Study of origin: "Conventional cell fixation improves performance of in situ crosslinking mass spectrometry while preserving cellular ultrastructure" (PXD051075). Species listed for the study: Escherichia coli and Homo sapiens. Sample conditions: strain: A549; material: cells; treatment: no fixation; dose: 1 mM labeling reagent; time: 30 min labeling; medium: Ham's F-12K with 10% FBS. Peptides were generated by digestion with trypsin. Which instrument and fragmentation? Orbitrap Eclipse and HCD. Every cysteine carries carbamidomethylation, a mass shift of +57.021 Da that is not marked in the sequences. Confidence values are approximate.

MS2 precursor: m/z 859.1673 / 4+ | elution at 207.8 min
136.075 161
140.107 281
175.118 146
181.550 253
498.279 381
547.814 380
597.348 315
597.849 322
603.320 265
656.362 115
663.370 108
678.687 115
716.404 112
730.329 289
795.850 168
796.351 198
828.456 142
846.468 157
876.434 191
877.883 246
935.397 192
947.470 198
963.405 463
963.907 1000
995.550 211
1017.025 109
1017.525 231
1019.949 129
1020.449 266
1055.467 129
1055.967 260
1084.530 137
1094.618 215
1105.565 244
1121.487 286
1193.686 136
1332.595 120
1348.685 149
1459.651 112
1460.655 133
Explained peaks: 175.118 -> y1 +R, 603.320 -> y6, 716.404 -> y7 +I, 876.434 -> y8 +C, 947.470 -> y9 +A, 1084.530 -> y10 +H, 1459.651 -> y14, 730.329 -> y14²⁺, 795.850 -> y15²⁺ +M, 963.405 -> y18²⁺ +GDY, 1019.949 -> y19²⁺ +L, 1055.467 -> y20²⁺ +A, 995.550 -> b8, 498.279 -> b8²⁺, 1094.618 -> b9 +V, 547.814 -> b9²⁺, 1193.686 -> b10 +V, 597.348 -> b10²⁺, 136.075 -> imm. Y, 597.849 -> b10²⁺ isotope, 796.351 -> y15²⁺ isotope, 963.907 -> y18²⁺ isotope, 1020.449 -> y19²⁺ isotope, 1055.967 -> y20²⁺ isotope, 1460.655 -> y14 isotope
Possible identities:
  ELAQQIQK(+56.03)VVMALGDYMGASCHACIGGTNVR, probability 0.25
Observed mass: 3432.640 Da